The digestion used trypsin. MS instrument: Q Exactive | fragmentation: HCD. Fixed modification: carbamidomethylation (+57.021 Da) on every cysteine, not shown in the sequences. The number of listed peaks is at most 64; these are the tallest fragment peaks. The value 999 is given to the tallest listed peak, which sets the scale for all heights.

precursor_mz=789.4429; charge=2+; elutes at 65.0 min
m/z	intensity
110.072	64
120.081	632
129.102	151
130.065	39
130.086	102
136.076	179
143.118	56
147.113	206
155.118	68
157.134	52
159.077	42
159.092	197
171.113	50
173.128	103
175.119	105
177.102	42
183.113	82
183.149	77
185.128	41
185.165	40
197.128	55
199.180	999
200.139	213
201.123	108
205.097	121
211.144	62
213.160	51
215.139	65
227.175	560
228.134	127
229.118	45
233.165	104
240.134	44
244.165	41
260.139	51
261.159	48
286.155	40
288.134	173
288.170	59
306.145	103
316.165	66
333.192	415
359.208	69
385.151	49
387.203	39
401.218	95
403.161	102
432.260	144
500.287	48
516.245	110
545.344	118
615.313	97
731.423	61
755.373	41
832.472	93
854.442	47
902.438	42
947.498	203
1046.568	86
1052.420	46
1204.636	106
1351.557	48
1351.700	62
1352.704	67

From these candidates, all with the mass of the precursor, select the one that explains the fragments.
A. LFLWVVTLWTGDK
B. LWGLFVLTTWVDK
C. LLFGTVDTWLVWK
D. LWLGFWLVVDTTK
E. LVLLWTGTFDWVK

C
Matches (b and y ions) = 3 for A, 1 for B, 11 for C, 1 for D and 3 for E.

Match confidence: very strong
Marked peaks:
  147.113 y1
  333.192 y2
  432.260 y3
  545.344 y4
  731.423 y5
  832.472 y6
  947.498 y7
  1046.568 y8
  1204.636 y10
  1351.700 y11
  227.175 b2
  129.102 y1-18
  130.086 y1-17
  316.165 y2-17
  199.180 a2
  159.077 int GT
  173.128 int TV-28
  177.102 int FG-28
  183.113 int TV-18
  185.165 int LV-28
  201.123 int TV
  205.097 int FG
  213.160 int LV
  233.165 int LF-28
  260.139 int TW-28
  261.159 int LF
  286.155 int VW
  288.134 int TW
  306.145 int FGT
  385.151 int DTW-18
  401.218 int TWL
  403.161 int DTW
  500.287 int TWLV
  516.245 int DTWL
  120.081 imm(F)
  159.092 imm(W)
  1352.704 y11 M+1